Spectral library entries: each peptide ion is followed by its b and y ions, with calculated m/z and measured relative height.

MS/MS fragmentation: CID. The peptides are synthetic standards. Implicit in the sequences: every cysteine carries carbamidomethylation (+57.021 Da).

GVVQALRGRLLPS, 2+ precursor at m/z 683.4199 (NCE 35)
203.103 130 y2
256.166 32 b3
316.187 28 y3
384.224 20 b4
391.238 35 b8^2
429.271 20 y4
455.261 91 b5
456.293 38 y8^2
469.288 874 b9^2
491.811 36 y9^2
525.830 398 b10^2
555.841 50 y10^2
568.345 999 b6
582.372 882 b11^2
585.372 78 y5
605.375 100 y11^2
630.899 605 b12^2
642.393 341 y6
654.909 929 y12^2
724.446 179 b7
781.468 153 b8
798.494 74 y7
911.578 15 y8
937.569 41 b9
982.616 22 y9
1050.653 25 b10
1110.674 10 y10
1163.737 31 b11
1209.743 5 y11
1260.790 5 b12
1308.811 2 y12

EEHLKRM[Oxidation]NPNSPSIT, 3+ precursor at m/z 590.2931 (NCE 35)
233.150 17 y2
259.092 1 b2
319.169 1 b5^2
320.182 1 y3
396.151 3 b3
397.219 1 b6^2
417.234 20 y4
470.737 1 b7^2
504.266 7 y5
509.235 4 b4
527.759 9 b8^2
566.774 3 y10^2
576.285 2 b9^2
618.309 1 y6
630.822 3 y11^2
633.306 11 b10^2
637.330 1 b5
676.822 40 b11^2
687.364 3 y12^2
715.362 3 y7
725.349 9 b12^2
755.893 17 y13^2
768.865 333 b13^2
793.432 21 b6
825.407 999 b14^2
829.405 1 y8
940.467 1 b7
976.440 1 y9
1054.510 1 b8
1132.542 1 y10

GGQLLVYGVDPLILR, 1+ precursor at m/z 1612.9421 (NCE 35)
469.277 1 b5
514.371 1 y4
568.345 4 b6
611.424 999 y5
726.451 8 y6
731.409 3 b7
788.430 4 b8
825.519 1 y7
882.541 8 y8
887.499 7 b9
1002.525 4 b10
1045.604 8 y9
1099.578 1 b11
1144.672 7 y10
1212.662 7 b12
1257.757 7 y11
1325.746 10 b13
1370.841 10 y12
1438.830 9 b14
1498.899 11 y13
1555.921 3 y14

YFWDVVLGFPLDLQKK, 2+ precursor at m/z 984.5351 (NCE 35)
275.208 1 y2
311.139 18 b2
403.266 14 y3
497.218 23 b3
516.350 115 y4
523.306 12 y9^2
612.245 112 b4
629.382 16 y11^2
631.377 60 y5
678.916 27 y12^2
711.314 129 b5
736.430 20 y13^2
744.461 20 y6
810.382 147 b6
829.469 194 y14^2
841.514 652 y7
903.003 20 y15^2
911.482 22 b15^2
923.466 155 b7
980.488 1 b8
988.583 39 y8
1045.604 999 y9
1127.556 143 b9
1158.688 577 y10
1224.609 7 b10
1257.757 382 y11
1337.693 10 b11
1356.825 103 y12
1452.720 22 b12
1471.852 48 y13
1565.804 13 b13
1657.931 13 y14
1693.862 16 b14
1805.000 2 y15
1821.957 7 b15

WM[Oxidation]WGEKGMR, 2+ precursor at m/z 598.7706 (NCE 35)
175.119 79 y1
246.142 66 y4^2
306.159 45 y2
334.122 241 b2
339.174 59 y6^2
363.181 199 y3
432.213 286 y7^2
446.195 33 b7^2
491.276 342 y4
505.731 639 y8^2
520.201 133 b3
577.223 429 b4
620.318 76 y5
677.340 267 y6
706.265 131 b5
834.360 82 b6
863.419 999 y7
891.382 12 b7
1010.455 44 y8
1022.422 107 b8

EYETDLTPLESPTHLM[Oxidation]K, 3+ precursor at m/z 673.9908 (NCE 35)
204.120 2 y3^2
293.113 14 b2
294.148 22 y2
371.699 18 y6^2
407.232 15 y3
415.215 70 y7^2
422.156 21 b3
479.737 18 y8^2
523.203 18 b4
536.279 17 y9^2
544.291 52 y4
584.805 999 y10^2
635.329 769 y11^2
638.230 78 b5
691.871 603 y12^2
742.392 16 y6
749.385 404 y13^2
751.314 36 b6
799.908 869 y14^2
807.370 12 b14^2
829.424 38 y7
852.362 8 b7
863.912 13 b15^2
864.430 245 y15^2
937.430 7 b16^2
945.961 24 y16^2
949.415 7 b8
958.466 104 y8
1071.550 23 y9
1168.603 2 y10
1191.542 13 b10

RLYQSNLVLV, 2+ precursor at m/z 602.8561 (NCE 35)
231.170 142 y2
270.192 5 b2
330.239 17 y3
381.698 1 b6^2
433.256 9 b3
438.240 33 b7^2
443.323 8 y4
487.775 319 b8^2
544.317 999 b9^2
557.366 7 y5
561.314 14 b4
644.398 6 y6
648.346 4 b5
762.389 11 b6
772.456 4 y7
875.473 66 b7
935.520 2 y8
974.542 445 b8
1087.626 24 b9

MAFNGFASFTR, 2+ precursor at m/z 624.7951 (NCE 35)
175.119 9 y1
203.085 119 b2
276.167 111 y2
291.156 2 y5^2
350.153 213 b3
364.690 2 y6^2
393.201 9 y7^2
423.235 239 y3
450.222 19 y8^2
464.196 160 b4
510.267 637 y4
521.218 102 b5
523.756 630 y9^2
559.275 70 y10^2
581.304 999 y5
668.286 106 b6
728.373 475 y6
739.323 104 b7
785.394 793 y7
826.355 47 b8
899.437 685 y8
973.424 41 b9
1046.505 519 y9
1074.471 35 b10
1117.542 99 y10

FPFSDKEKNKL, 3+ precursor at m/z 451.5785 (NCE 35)
132.102 14 y1
187.624 1 y3^2
245.128 155 b2
251.671 8 y4^2
260.197 10 y2
316.192 20 y5^2
361.679 1 b6^2
374.240 149 y3
380.240 231 y6^2
392.197 31 b3
426.200 19 b7^2
437.753 32 y7^2
479.229 4 b4
481.269 113 y8^2
490.248 29 b8^2
502.335 29 y4
547.269 77 b9^2
554.803 933 y9^2
594.256 237 b5
603.330 999 y10^2
611.317 103 b10^2
631.377 25 y5
722.351 16 b6
759.472 9 y6
874.499 3 y7
961.531 8 y8
979.488 1 b8
1093.531 1 b9
1108.600 1 y9

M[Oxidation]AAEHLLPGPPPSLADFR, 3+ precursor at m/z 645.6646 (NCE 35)
219.080 3 b2
219.111 3 y3^2
254.629 1 y4^2
278.613 1 b5^2
290.117 2 b3
311.171 2 y5^2
322.187 54 y2
335.155 8 b6^2
391.697 34 b7^2
403.214 9 y7^2
419.159 6 b4
437.214 10 y3
440.223 17 b8^2
451.740 52 y8^2
468.734 58 b9^2
500.267 258 y9^2
508.251 36 y4
517.260 89 b10^2
556.218 52 b5
565.787 38 b11^2
577.304 999 y11^2
614.313 35 b12^2
621.336 32 y5
633.846 102 y12^2
657.829 9 b13^2
669.302 30 b6
708.367 30 y6
714.371 20 b14^2
749.890 99 b15^2
758.917 10 y14^2
782.387 490 b7
805.420 89 y7
807.403 48 b16^2
823.438 51 y15^2
858.957 13 y16^2
879.439 7 b8
880.937 10 b17^2
894.476 14 y17^2
902.473 112 y8
936.461 132 b9
999.526 35 y9
1033.514 13 b10
1056.547 12 y10
1153.600 15 y11

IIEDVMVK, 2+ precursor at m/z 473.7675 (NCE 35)
147.113 15 y1
227.175 250 b2
246.181 13 y2
296.162 1 y5^2
356.218 25 b3
377.222 18 y3
417.225 41 y7^2
476.290 1 y4
570.313 12 b5
591.317 74 y5
701.354 12 b6
720.360 999 y6
800.422 32 b7
833.444 70 y7

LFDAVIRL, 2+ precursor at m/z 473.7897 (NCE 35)
132.102 1 y1
250.681 1 y4^2
261.160 377 b2
286.200 10 y5^2
288.203 144 y2
343.713 5 y6^2
376.187 233 b3
401.287 472 y3
417.248 36 y7^2
447.224 124 b4
500.355 307 y4
546.292 225 b5
571.393 257 y5
659.376 63 b6
686.420 999 y6
815.477 81 b7
833.488 75 y7

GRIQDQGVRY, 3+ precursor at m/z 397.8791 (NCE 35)
182.081 243 y1
214.130 62 b2
219.129 25 y3^2
228.140 74 b4^2
247.640 58 y4^2
285.653 148 b5^2
311.669 122 y5^2
327.214 127 b3
338.182 289 y2
349.683 927 b6^2
369.182 135 y6^2
378.193 109 b7^2
427.728 58 b8^2
433.212 9 y7^2
437.251 176 y3
455.272 184 b4
489.754 25 y8^2
494.272 999 y4
505.778 203 b9^2
570.299 108 b5
622.331 47 y5
698.358 21 b6
737.358 35 y6
755.379 7 b7

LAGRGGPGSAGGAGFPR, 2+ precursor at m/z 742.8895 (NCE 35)
242.150 21 b3
272.172 115 y2
377.204 8 b9^2
398.251 192 b4
410.209 31 y9^2
419.240 47 y3
441.233 77 b11^2
455.272 40 b5
476.262 117 y4
487.246 72 y11^2
505.262 41 b13^2
512.294 75 b6
515.757 36 y12^2
533.773 27 b14^2
544.268 14 y13^2
547.299 76 y5
604.320 113 y6
607.307 18 b15^2
609.347 28 b7
622.318 124 y14^2
650.829 134 y15^2
661.342 335 y7
666.368 90 b8
686.347 111 y16^2
732.379 263 y8
753.400 22 b9
819.411 149 y9
824.437 93 b10
876.432 84 y10
881.459 74 b11
938.480 78 b12
973.485 530 y11
1009.517 117 b13
1030.506 322 y12
1066.539 188 b14
1087.528 999 y13
1213.607 591 b15
1300.651 3 y15
1310.660 90 b16